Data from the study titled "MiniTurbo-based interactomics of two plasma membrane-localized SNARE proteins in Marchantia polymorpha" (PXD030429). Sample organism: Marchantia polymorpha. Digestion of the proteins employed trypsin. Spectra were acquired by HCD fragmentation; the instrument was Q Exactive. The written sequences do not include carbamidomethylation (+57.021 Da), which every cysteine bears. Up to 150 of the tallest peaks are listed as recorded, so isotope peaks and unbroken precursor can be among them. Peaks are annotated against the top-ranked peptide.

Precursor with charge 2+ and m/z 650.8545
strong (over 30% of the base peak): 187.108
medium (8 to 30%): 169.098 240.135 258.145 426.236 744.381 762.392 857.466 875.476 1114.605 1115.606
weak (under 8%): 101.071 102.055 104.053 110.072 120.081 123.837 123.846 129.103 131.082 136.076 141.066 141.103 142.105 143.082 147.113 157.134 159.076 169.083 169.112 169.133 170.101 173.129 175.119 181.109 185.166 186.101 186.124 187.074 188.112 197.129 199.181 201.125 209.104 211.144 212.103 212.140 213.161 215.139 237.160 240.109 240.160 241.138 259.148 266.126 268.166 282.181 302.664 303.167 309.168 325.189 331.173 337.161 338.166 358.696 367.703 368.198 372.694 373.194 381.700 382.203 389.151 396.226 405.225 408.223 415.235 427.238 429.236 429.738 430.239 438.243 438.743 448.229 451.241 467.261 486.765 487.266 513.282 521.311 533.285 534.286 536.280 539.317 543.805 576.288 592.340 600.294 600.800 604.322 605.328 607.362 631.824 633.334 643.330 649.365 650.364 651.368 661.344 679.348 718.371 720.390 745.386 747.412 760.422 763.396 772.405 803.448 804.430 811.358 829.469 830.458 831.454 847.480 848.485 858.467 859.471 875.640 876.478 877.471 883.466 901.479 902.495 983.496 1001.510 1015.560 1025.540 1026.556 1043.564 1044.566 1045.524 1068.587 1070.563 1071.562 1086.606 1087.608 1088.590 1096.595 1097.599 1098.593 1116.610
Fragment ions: y2 +PA = 187.108 | y3 +A = 258.145 | y5 +PA = 426.236 | y6 +I = 539.317 | b2 +HA = 209.104 | b3 +G = 266.126 | b4 +A = 337.161 | b6 +PV = 533.285 | b7 +A = 604.322 | b7^2 = 302.664 | b8 +G = 661.344 | b8^2 = 331.173 | b9 +T = 762.392 | b9^2 = 381.700 | b10 +I = 875.476 | b10^2 = 438.243 | b11^2 +P = 486.765 | b12 +A = 1043.564 | b13 +A = 1114.605 | y2-H2O = 169.098 | y3-H2O = 240.135 | b8-H2O = 643.330 | b9-H2O = 744.381 | b9-H2O^2 = 372.694 | b10-H2O = 857.466 | b10-H2O^2 = 429.236 | b12-H2O^2 = 513.282 | b13-H2O = 1096.595 | a2 = 181.109 | a4 = 309.168 | a10 = 847.480 | a13 = 1086.606 | int(GT-CO) = 131.082 | int(GT-H2O) = 141.066 | int(AA) = 143.082 | int(GT) = 159.076 | int(PV-CO) = 169.133 | int(PV) = 197.129 | int(IP) = 211.144 | int(TI) = 215.139 | int(APV) = 268.166 | int(IPA) = 282.181 | int(GAPV) = 325.189 | imm H = 110.072 | y2-H2O 13C = 170.101 | y2 13C = 188.112 | y3-H2O 13C = 241.138 | y3 13C = 259.148 | b7^2 13C = 303.167 | b4 13C = 338.166 | b9-H2O^2 13C = 373.194 | b9^2 13C = 382.203 | y5 13C = 427.238 | b10-H2O^2 13C = 429.738 | b10-H2O^2 13C2 = 430.239 | b10^2 13C = 438.743 | b11^2 13C = 487.266 | b6 13C = 534.286 | b7 13C = 605.328 | b9-H2O 13C = 745.386 | b9 13C = 763.396 | a10 13C = 848.485 | b10-H2O 13C = 858.467 | b10-H2O 13C2 = 859.471 | b10 13C = 876.478 | b12 13C = 1044.566 | a13 13C = 1087.608 | b13-H2O 13C = 1097.599 | b13 13C = 1115.606 | b13 13C2 = 1116.610
Proposed sequence: HAGAPVAGTIPAAPA, 99%
PTMs: none; Molecular formula: C58H93N17O17; Precursor mass error: +0.7 ppm; Share of listed intensity explained: 85%; Protein: Thioredoxin domain-containing protein (AXG93_17s1020, A0A176VHX6); Protein's organism: Marchantia polymorpha; Observed mass: 1299.694 Da; Cleavage: one end was not made by the enzyme